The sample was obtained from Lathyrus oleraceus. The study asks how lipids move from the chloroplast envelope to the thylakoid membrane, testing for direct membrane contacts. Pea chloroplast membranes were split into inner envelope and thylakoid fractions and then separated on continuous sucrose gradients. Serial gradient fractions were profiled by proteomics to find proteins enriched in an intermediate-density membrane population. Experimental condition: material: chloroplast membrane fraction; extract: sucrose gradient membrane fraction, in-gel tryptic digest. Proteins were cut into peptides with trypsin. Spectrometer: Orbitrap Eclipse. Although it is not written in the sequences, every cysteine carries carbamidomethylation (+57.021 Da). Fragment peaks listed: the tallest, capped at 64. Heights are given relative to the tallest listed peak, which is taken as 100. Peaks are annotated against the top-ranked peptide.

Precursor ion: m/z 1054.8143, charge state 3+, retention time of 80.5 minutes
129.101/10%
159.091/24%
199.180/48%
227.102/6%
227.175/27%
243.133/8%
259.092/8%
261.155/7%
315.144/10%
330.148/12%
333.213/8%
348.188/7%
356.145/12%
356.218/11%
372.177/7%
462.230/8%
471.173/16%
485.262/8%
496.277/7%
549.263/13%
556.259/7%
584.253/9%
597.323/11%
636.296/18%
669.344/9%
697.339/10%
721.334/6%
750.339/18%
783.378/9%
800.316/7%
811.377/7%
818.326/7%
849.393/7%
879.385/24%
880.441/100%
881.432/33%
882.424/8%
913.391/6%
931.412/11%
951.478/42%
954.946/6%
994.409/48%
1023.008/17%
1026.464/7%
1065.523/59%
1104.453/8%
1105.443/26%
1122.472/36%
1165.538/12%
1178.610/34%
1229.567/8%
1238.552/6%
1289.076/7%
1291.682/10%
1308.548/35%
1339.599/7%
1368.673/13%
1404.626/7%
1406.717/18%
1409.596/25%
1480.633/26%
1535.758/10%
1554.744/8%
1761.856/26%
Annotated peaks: [(129.101, "y1-H2O"), (159.091, "Imm-W"), (199.180, "a2"), (227.175, "b2"), (243.133, "LE internal"), (259.092, "EE internal"), (261.155, "y2"), (315.144, "QW internal"), (348.188, "y3"), (356.218, "b3"), (372.177, "LEE internal"), (462.230, "y4"), (485.262, "b4"), (549.263, "y5"), (636.296, "y6"), (669.344, "b6-H2O"), (750.339, "y7"), (879.385, "y8"), (994.409, "y9"), (1104.453, "y10-H2O"), (1105.443, "y10-NH3"), (1122.472, "y10"), (1238.552, "y20²⁺"), (1289.076, "y21²⁺"), (1308.548, "y11"), (1339.599, "y22²⁺"), (1368.673, "b11"), (1409.596, "y12"), (1480.633, "y13"), (1554.744, "b12")]
Matches:
1) LLEETTFYDKQWQATWQDENSSNSNK [high, 99%]
Elemental formula: C138H200N36O50; Calculated mass: 3161.4214 Da; Precursor error: -0.1 ppm; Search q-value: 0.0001; Protein match: Uncharacterized protein (KIW84_042323, A0A9D4XFB2)
Probable co-eluting peptide: ISM[Oxidation]PEEDLLNAPGETYSVK, charge 2, m/z 1055.01; its peaks: y3 333.213, y4 496.277, y5 597.323, b7 818.326, y8 880.441, b8 931.412, y9 951.478, y10 1065.523, y11 1178.610, b11 1229.567, y13 1406.717, y14 1535.758, y16 1761.856